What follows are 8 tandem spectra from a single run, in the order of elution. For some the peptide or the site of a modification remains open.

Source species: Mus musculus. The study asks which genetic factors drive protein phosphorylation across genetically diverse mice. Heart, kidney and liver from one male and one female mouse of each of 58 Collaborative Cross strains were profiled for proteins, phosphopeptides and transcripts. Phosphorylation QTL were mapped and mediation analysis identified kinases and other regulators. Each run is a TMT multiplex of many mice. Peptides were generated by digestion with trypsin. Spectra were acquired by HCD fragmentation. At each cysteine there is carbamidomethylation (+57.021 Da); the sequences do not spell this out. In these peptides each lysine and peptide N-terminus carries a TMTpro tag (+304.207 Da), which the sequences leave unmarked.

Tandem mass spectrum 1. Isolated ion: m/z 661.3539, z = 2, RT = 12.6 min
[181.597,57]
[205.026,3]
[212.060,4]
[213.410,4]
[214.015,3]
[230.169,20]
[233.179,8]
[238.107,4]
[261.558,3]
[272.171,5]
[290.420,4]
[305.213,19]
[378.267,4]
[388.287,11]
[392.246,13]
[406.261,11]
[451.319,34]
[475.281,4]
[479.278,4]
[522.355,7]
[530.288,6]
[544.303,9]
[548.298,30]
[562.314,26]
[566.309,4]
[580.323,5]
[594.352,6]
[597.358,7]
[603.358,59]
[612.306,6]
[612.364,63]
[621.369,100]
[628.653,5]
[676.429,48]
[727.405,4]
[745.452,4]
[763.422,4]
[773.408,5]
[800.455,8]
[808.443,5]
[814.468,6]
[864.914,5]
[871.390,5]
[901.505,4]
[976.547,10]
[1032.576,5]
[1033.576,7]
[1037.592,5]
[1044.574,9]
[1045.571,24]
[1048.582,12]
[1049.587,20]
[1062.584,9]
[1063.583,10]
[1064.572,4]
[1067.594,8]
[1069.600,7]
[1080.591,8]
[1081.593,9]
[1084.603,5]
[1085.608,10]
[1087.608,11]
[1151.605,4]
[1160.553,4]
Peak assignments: {"y1+ +K": 451.319, "y2+ +A": 522.355, "y4+ +PG": 676.429, "b1+ +S": 392.246, "b2+ +S": 479.278, "b6+": 871.390, "y5-H3PO4+": 745.452, "b3-H3PO4+": 548.298, "b6-H3PO4+": 773.408, "prec-H3PO4++": 612.364, "cleaved tag": 305.213}
Best candidate: SSS[+79.9663]PGAK
How sure: 98%
Source protein: Nuclear factor of activated T-cells, cytoplasmic 2 (Nfatc2, Q60591) | Location: 247-253 | Taxon: Mus musculus | Order not shown by the fragments: P4-G5

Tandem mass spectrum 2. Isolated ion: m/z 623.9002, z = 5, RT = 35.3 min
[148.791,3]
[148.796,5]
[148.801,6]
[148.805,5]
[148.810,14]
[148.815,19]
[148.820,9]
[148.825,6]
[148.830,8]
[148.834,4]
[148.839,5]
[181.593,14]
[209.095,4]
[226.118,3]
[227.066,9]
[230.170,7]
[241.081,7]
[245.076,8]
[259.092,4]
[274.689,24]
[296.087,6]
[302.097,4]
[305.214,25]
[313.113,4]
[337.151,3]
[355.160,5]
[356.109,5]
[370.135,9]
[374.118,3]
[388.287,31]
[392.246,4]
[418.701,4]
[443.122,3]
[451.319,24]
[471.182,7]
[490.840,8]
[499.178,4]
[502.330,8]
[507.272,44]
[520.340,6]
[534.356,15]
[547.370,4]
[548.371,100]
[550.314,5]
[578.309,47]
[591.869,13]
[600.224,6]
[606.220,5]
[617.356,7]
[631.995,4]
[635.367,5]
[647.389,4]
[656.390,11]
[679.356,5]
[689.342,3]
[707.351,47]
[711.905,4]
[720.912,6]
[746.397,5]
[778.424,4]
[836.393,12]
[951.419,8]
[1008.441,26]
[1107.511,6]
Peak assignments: {"y1+ +K": 451.319, "y2+ +P": 548.371, "y2++": 274.689, "y3++ +K": 490.840, "y4++ +S": 534.356, "y5++ +D": 591.869, "y6++ +E": 656.390, "y7++ +E": 720.912, "y8++ +D": 778.424, "b1+ +S": 392.246, "b2+ +D": 507.272, "b3+ +A": 578.309, "b4+ +E": 707.351, "b5+ +E": 836.393, "b6+ +D": 951.419, "b7+ +G": 1008.441, "b8+ +V": 1107.511, "y6-H2O++": 647.389, "y7-H2O++": 711.905, "b4-H2O+": 689.342, "a3+": 550.314, "a4+": 679.356, "ED-H2O internal": 227.066, "EE-H2O internal": 241.081, "ED internal": 245.076, "EE internal": 259.092, "EDG internal": 302.097, "EED-H2O internal": 356.109, "EED internal": 374.118, "SK-H2O internal": 502.330, "SK internal": 520.340, "DSK-H2O internal": 617.356, "DSK internal": 635.367, "cleaved tag": 305.214}
Best candidate: SDAEEDGVTGS[+79.9663]QDEEDSKPK
How sure: 65%
Alternative assignments: SDAEEDGVT[+79.9663]GSQDEEDSKPK, 35%
Source protein: Calnexin (Canx, P35564) | Location: 553-572 | Taxon: Mus musculus

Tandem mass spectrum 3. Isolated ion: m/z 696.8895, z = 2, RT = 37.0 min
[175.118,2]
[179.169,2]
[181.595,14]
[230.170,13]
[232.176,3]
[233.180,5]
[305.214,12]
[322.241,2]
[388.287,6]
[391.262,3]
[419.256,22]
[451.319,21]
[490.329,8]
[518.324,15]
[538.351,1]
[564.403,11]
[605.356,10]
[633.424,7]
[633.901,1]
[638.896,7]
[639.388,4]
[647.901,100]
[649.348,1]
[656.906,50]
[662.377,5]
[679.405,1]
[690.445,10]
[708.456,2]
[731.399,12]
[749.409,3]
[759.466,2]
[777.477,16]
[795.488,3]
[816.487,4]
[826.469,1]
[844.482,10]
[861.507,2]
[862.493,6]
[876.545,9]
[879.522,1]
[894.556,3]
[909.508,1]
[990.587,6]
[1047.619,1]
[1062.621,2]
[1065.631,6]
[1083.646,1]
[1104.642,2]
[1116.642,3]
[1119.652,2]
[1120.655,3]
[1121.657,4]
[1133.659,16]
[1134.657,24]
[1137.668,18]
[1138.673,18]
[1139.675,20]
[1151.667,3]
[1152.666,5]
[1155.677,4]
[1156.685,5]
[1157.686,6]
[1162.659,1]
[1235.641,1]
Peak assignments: {"y1+ +K": 451.319, "y2+ +L": 564.403, "y3+ +S[+79.9663]": 731.399, "b1+ +N": 419.256, "b2+ +V": 518.324, "b3+ +S": 605.356, "b4+ +G": 662.377, "y3-H3PO4+": 633.424, "y4-H3PO4+": 690.445, "y5-H3PO4+": 777.477, "y6-H3PO4+": 876.545, "b6-H3PO4+": 844.482, "a1+": 391.262, "a2+": 490.329, "prec-H3PO4++": 647.901, "cleaved tag": 305.214}
Best candidate: NVSGS[+79.9663]LK
How sure: 99%
Source protein: Serine/threonine-protein kinase 4 (Stk4, Q9JI11) | Location: 414-420 | Taxon: Mus musculus | Order not shown by the fragments: none

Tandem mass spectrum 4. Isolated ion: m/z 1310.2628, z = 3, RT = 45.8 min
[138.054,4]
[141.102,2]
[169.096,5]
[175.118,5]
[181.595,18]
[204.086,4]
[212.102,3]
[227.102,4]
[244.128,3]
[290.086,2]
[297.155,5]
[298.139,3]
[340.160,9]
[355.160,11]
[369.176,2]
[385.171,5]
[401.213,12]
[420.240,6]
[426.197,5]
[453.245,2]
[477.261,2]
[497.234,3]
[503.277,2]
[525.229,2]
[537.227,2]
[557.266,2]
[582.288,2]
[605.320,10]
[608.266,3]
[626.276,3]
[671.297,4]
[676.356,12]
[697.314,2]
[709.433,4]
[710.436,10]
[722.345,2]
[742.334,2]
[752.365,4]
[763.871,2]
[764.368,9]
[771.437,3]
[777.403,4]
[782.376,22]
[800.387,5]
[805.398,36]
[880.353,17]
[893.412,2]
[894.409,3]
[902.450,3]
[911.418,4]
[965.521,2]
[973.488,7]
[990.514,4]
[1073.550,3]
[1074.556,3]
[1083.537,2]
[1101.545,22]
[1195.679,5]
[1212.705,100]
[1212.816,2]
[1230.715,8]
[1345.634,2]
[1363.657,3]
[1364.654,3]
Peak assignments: {"y1+ +R": 175.118, "y3+ +PE": 401.213, "y8+": 880.353, "b1+ +D": 420.240, "b2+ +G": 477.261, "b3+ +Q": 605.320, "b4+ +A": 676.356, "b5+ +E": 805.398, "b6+ +P": 902.450, "b7+ +A": 973.488, "b8+ +Q": 1101.545, "y5-H3PO4+": 557.266, "y8-H3PO4+": 782.376, "y9-H3PO4+": 911.418, "y13-H3PO4+": 1363.657, "b8-H2O+": 1083.537, "a5+": 777.403, "a8+": 1073.550, "PAQ internal": 297.155, "AEP internal": 298.139, "QPN internal": 340.160, "QPE internal": 355.160, "AEPA internal": 369.176, "PAES internal": 385.171, "QAEP internal": 426.197, "PNQL internal": 453.245, "PEQAA internal": 497.234, "PNQLE internal": 582.288, "PEQAAE internal": 626.276, "a8+ iso1": 1074.556, "y13-H3PO4+ iso1": 1364.654}
Best candidate: DGQAEPAQPEQAAEAPAESSAQPNQLEPGASS[+79.9663]PER
How sure: 75%
Alternative assignments: DGQAEPAQPEQAAEAPAESSAQPNQLEPGAS[+79.9663]SPER, 10%
Source protein: Zinc finger and BTB domain-containing protein 20 (Zbtb20, Q8K0L9) | Location: 401-435 | Taxon: Mus musculus

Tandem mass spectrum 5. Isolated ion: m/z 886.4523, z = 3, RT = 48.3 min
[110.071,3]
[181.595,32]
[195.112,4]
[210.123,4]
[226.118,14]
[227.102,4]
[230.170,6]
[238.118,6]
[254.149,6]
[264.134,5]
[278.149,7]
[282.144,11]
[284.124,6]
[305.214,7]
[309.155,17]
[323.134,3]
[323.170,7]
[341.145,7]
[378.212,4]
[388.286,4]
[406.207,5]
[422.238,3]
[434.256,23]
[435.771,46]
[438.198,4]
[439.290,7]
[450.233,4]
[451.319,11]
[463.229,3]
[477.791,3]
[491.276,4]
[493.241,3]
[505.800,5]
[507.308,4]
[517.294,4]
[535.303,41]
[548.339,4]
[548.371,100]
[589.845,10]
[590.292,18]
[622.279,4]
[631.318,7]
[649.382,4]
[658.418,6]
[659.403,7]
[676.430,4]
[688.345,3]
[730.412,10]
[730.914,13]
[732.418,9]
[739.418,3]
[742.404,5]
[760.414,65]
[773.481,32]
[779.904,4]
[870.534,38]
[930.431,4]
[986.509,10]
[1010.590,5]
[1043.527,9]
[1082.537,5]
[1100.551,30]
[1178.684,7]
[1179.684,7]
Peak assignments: {"y1+ +K": 451.319, "y2+ +P": 548.371, "y3+ +Q": 676.430, "y4+ +P": 773.481, "y5+ +P": 870.534, "y5++": 435.771, "b1+ +E": 434.256, "b2+ +T": 535.303, "b4+ +PQ": 760.414, "b6+ +PE": 986.509, "b7+ +G": 1043.527, "b8+ +G": 1100.551, "y3-H2O+": 658.418, "y3-NH3+": 659.403, "y7-H3PO4+": 1010.590, "y7-H3PO4++": 505.800, "y9-H3PO4+": 1178.684, "y9-H3PO4++": 589.845, "y12-H3PO4++": 730.412, "b2-H2O+": 517.294, "b4-H2O+": 742.404, "b8-H2O+": 1082.537, "a2+": 507.308, "a4+": 732.418, "PP internal": 195.112, "PQ internal": 226.118, "PE internal": 227.102, "PPS-H2O internal": 264.134, "PPS internal": 282.144, "PEG internal": 284.124, "GGPP internal": 309.155, "PQP internal": 323.170, "PEGG internal": 341.145, "PEGGP internal": 438.198, "PPSPA internal": 450.233, "cleaved tag": 305.214, "y12-H3PO4++ iso1": 730.914, "y9-H3PO4+ iso1": 1179.684}
Best candidate: ETPQPEGGPPSPAGT[+79.9663]PPQPK
How sure: 98%
Source protein: Junctophilin-2 (Jph2, Q9ET78) | Location: 469-488 | Taxon: Mus musculus | Order not shown by the fragments: P3-Q4, P5-E6, P9-T15

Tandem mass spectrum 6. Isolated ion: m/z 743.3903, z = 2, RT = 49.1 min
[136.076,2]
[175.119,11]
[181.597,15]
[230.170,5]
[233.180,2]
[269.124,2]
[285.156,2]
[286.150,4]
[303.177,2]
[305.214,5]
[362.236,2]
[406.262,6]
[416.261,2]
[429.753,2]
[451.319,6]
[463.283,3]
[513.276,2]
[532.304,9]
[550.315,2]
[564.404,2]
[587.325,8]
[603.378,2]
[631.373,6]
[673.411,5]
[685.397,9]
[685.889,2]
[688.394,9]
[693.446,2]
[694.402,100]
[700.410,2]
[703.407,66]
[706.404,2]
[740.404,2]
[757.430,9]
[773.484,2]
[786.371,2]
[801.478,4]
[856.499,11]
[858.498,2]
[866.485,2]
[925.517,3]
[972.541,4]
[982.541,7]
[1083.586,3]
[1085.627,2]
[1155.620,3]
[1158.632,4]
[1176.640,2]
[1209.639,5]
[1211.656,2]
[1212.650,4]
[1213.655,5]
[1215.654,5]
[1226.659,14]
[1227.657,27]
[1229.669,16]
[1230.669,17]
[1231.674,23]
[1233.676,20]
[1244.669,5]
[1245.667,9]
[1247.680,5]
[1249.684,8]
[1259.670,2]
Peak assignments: {"y1+ +R": 175.119, "y2+ +Q": 303.177, "y3+ +L": 416.261, "y5+ +GN": 587.325, "y6+ +I": 700.410, "y7+ +G": 757.430, "y8+ +V": 856.499, "b1+ +T": 406.262, "b2+ +G": 463.283, "b5+ +S[+79.9663]VG": 786.371, "y2-NH3+": 286.150, "y4-NH3+": 513.276, "y7-NH3+": 740.404, "y9-H3PO4+": 925.517, "y10-H3PO4+": 982.541, "b3-H3PO4+": 532.304, "b4-H3PO4+": 631.373, "b5-H3PO4+": 688.394, "b6-H3PO4+": 801.478, "b7-H3PO4+": 858.498, "b8-H3PO4+": 972.541, "b9-H3PO4+": 1085.627, "prec-H3PO4++": 694.402, "IGN internal": 285.156, "cleaved tag": 305.214}
Best candidate: TGS[+79.9663]VGIGNLQR
How sure: 99%
Source protein: Plakophilin-4 (Pkp4, Q68FH0) | Location: 444-454 | Taxon: Mus musculus | Order not shown by the fragments: G7-N8

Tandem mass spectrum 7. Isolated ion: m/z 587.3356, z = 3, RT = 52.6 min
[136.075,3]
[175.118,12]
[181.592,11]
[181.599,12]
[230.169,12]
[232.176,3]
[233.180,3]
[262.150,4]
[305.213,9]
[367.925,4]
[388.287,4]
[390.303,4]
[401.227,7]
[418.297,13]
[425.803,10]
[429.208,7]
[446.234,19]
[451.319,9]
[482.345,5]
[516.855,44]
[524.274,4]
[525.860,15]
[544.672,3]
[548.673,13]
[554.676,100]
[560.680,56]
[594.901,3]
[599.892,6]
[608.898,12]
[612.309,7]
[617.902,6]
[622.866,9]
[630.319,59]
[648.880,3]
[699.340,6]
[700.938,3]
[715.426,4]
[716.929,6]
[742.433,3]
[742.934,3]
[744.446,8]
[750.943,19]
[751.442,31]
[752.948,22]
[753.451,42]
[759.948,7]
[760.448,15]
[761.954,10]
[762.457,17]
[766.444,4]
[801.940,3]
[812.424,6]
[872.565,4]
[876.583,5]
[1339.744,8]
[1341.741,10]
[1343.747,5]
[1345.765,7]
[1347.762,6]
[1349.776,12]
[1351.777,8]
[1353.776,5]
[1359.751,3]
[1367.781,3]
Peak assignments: {"y1+ +R": 175.118, "y2+ +S": 262.150, "y4+ +PS": 446.234, "y6+ +PS": 630.319, "b1+ +L": 418.297, "b2++ +K": 425.803, "b3++ +L": 482.345, "y4-NH3+": 429.208, "y6-H2O+": 612.309, "y7-H3PO4+": 699.340, "y8-H3PO4+": 812.424, "y9-H3PO4++": 622.866, "b4-H3PO4++": 516.855, "b6-H3PO4++": 608.898, "b6-H2O++": 648.880, "b8-H3PO4++": 700.938, "a1+": 390.303, "prec-H3PO4+++": 554.676, "cleaved tag": 305.213}
Best candidate: LKLS[+79.9663]PSPSSR
How sure: 99%
Order not shown by the fragments: P5-S6, P7-S8

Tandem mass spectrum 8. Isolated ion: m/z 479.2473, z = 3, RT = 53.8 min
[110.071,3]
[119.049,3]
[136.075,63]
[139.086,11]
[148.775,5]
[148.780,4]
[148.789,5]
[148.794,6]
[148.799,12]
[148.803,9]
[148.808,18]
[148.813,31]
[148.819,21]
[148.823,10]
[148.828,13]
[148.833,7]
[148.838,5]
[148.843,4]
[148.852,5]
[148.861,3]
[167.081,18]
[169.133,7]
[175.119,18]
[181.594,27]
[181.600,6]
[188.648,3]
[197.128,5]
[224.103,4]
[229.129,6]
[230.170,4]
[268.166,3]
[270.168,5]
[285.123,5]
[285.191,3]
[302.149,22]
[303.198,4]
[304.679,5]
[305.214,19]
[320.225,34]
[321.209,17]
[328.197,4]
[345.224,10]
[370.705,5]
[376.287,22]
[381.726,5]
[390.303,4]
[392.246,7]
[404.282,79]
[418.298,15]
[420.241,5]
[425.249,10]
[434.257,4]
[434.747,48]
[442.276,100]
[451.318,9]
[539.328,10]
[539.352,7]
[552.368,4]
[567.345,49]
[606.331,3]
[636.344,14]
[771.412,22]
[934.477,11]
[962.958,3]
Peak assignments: {"y1+ +R": 175.119, "y3+ +VA": 345.224, "y4+ +P": 442.276, "y5+ +P": 539.328, "y5++": 270.168, "b1+ +V": 404.282, "b2+ +Y": 567.345, "y2-NH3+": 229.129, "y3-NH3+": 328.197, "y4-NH3+": 425.249, "y6-H3PO4++": 304.679, "y7-H3PO4+": 771.412, "y8-H3PO4+": 934.477, "a1+": 376.287, "a2+": 539.352, "PV-CO internal": 169.133, "PV internal": 197.128, "PVA internal": 268.166, "Y immonium": 136.075, "cleaved tag": 305.214}
Best candidate: VYYS[+79.9663]PPVAR
How sure: 99%
Source protein: Microtubule cross-linking factor 2 (Mtcl2, E1U8D0) | Location: 1248-1256 | Taxon: Mus musculus | Order not shown by the fragments: Y3-S4, V7-A8